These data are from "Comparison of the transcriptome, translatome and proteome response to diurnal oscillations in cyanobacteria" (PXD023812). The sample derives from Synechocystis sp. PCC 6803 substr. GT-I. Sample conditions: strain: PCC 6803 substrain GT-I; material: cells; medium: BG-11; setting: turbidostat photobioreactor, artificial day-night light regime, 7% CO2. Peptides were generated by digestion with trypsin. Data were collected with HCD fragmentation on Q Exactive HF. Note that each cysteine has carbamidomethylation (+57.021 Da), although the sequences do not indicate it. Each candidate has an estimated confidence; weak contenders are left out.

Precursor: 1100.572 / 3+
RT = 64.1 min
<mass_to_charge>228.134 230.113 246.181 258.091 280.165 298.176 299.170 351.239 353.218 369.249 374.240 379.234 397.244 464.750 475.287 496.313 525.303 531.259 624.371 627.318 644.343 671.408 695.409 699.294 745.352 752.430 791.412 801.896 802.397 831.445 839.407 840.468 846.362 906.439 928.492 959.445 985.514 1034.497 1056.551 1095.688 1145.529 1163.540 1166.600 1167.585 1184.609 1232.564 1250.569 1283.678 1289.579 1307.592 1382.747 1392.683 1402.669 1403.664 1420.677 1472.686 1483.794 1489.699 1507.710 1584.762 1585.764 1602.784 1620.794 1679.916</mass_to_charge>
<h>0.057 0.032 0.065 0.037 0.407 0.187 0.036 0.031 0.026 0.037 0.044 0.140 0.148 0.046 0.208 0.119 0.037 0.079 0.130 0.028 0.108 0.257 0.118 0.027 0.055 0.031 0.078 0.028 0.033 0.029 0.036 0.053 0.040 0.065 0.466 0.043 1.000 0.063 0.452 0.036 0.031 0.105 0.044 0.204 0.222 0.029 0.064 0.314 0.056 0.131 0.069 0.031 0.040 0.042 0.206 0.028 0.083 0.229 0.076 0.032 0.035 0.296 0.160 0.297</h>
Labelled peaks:
246.18  y2 +VK
374.24  y3 +Q
475.29  y4 +T
671.41  y6 +PV
831.45  y7 +C
928.49  y8 +P
464.75  y8++
985.51  y9 +G
1056.55  y10 +A
1184.61  y11 +Q
1283.68  y12 +V
1382.75  y13 +V
1483.79  y14 +T
1679.92  y16 +PV
840.47  y16++
531.26  b5
644.34  b6 +I
791.41  b7 +F
906.44  b8 +D
1034.50  b9 +Q
1163.54  b10 +E
1250.57  b11 +S
1307.59  b12 +G
1420.68  b13 +I
1507.71  b14 +S
1620.79  b15 +I
1166.60  y11-H2O
1167.59  y11-NH3
627.32  b6-NH3
1145.53  b10-H2O
1232.56  b11-H2O
1289.58  b12-H2O
1402.67  b13-H2O
1489.70  b14-H2O
1602.78  b15-H2O
1392.68  a13
228.13  int. VQ
230.11  int. TQ
258.09  int. PC
280.17  int. SIP-H2O
298.18  int. SIP
299.17  int. VQA
397.24  int. SIPV
496.31  int. PVTVV
525.30  int. PVTQV
624.37  int. PVTVVQ
1403.66  b13-H2O isotope
Suggested sequence: LGMTQIFDQESGISIPVTVVQAGPCPVTQVK, very high, 99%
Share of listed intensity explained: 90% | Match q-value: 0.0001 | Protein's organism: Synechocystis sp. | Measured neutral mass: 3298.694 Da | Order taken from the database: L1-Q5, P16-V17, P26-V27, V30-K31